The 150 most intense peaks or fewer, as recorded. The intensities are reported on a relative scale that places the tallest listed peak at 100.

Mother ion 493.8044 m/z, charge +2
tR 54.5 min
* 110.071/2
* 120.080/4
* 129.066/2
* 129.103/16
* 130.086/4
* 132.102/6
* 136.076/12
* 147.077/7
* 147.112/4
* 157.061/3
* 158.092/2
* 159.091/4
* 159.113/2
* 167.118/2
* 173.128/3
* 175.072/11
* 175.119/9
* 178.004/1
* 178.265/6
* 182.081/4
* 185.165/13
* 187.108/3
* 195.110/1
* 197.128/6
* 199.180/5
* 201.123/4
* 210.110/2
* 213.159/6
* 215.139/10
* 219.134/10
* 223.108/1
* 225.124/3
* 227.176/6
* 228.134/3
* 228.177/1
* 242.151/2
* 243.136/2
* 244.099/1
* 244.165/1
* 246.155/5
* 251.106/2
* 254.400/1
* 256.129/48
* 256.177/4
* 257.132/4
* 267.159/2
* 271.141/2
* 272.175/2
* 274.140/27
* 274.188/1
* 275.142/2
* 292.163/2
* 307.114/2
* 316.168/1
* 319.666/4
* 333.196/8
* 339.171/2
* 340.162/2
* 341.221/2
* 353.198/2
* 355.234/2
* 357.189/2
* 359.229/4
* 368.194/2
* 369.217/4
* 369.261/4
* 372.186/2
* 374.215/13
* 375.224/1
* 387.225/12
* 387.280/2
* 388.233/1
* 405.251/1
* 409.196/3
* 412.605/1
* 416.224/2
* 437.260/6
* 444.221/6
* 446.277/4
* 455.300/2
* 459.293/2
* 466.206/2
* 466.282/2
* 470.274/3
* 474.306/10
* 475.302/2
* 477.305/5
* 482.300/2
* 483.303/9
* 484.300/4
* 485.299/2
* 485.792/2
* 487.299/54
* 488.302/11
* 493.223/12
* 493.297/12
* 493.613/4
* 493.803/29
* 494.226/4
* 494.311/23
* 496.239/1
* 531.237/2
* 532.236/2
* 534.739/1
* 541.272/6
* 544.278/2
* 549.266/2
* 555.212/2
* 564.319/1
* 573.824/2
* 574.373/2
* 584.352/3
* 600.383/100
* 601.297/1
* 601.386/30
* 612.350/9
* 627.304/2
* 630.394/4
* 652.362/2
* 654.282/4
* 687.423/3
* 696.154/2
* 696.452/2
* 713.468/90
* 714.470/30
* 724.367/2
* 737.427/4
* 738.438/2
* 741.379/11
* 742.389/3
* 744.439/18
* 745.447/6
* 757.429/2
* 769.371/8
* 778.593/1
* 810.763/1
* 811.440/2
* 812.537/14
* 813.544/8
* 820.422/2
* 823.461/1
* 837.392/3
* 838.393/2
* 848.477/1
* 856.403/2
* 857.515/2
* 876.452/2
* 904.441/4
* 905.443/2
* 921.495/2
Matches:
#1 SSVIIIQAR: 0.99
Calculated monoisotopic mass: 985.5920 Da; Intensity explained: 57%; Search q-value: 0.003; Protein: Abnormal spindle-like microcephaly-associated protein (ASPM, Q8IZT6); Residues the ladder does not order: none
Explained peaks: 600.383 y5, 713.468 y6, 487.299 y4, 256.129 b3-H2O, 714.470 y6 isotope, 601.386 y5 isotope, 493.803 precursor 2+, 274.140 b3, 812.537 y7, 374.215 y3, 185.165 int VI-CO, 387.225 b4, 175.072 b2, 488.302 y4 isotope, 175.119 y1, 813.544 y7 isotope, 147.077 a2, 227.176 int II, 213.159 int VI, 199.180 int II-CO, 246.155 y2, 369.217 b4-H2O, 257.132 b3-H2O isotope, 359.229 a4, 157.061 b2-H2O, 470.274 y4-NH3, 187.108 int SV, 242.151 int IQ, 159.113 int SV-CO, 275.142 b3 isotope, 158.092 y1-NH3, 357.189 y3-NH3, 355.234 int IIQ, 482.300 b5-H2O, 228.177 int II isotope

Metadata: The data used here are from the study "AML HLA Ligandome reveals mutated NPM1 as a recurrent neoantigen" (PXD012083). The sample is from Homo sapiens. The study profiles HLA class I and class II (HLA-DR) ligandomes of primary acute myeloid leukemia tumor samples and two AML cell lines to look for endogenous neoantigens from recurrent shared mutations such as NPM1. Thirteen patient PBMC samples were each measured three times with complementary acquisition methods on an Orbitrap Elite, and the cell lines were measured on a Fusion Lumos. The sample: clinical group: acute myeloid leukemia; extract: HLA-bound peptides (immunoprecipitation). Protease treatment was omitted before the peptides were measured. The peptide ions were fragmented by HCD.